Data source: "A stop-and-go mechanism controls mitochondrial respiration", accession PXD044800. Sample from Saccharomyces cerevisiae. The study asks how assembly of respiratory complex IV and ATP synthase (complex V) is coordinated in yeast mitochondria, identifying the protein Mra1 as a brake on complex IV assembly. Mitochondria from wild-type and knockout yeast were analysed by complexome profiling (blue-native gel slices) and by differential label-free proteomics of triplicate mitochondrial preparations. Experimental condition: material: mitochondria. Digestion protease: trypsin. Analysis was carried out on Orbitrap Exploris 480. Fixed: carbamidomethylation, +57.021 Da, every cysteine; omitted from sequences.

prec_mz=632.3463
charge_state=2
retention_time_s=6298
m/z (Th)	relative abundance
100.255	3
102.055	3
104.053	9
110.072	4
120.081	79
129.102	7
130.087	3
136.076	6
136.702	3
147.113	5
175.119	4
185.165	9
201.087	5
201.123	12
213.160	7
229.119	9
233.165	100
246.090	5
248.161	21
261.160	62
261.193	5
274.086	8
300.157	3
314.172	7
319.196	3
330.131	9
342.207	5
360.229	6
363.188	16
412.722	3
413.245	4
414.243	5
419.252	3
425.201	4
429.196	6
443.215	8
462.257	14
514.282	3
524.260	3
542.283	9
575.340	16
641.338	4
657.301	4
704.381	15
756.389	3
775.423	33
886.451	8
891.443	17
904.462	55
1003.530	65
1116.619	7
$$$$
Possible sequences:
1) FLVEAELVN[Deamidated]TK (confidence 0.99)
Modified residues: deamidation on N9
Elemental formula: C58H94N12O19
Calculated mass: 1262.6758 Da
Bonds covered: 10 of 10
Fragment assignments:
| m/z | ion |
|---|---|
| 102.055 | Imm-E |
| 120.081 | Imm-F |
| 129.102 | y1-H2O |
| 130.087 | y1-NH3 |
| 147.113 | y1 |
| 185.165 | int(LV-CO) |
| 201.087 | int(EA) |
| 201.123 | int(VE-CO) |
| 213.160 | int(LV) |
| 229.119 | int(VE) |
| 233.165 | a2 |
| 248.161 | y2 |
| 261.160 | b2 |
| 300.157 | int(VEA) |
| 314.172 | int(AEL) |
| 330.131 | int(EAE) |
| 360.229 | b3 |
| 363.188 | y3 |
| 429.196 | int(VEAE) |
| 443.215 | int(EAEL) |
| 462.257 | y4 |
| 575.340 | y5 |
| 704.381 | y6 |
| 775.423 | y7 |
| 886.451 | y8-H2O |
| 904.462 | y8 |
| 1003.530 | y9 |
| 1116.619 | y10 |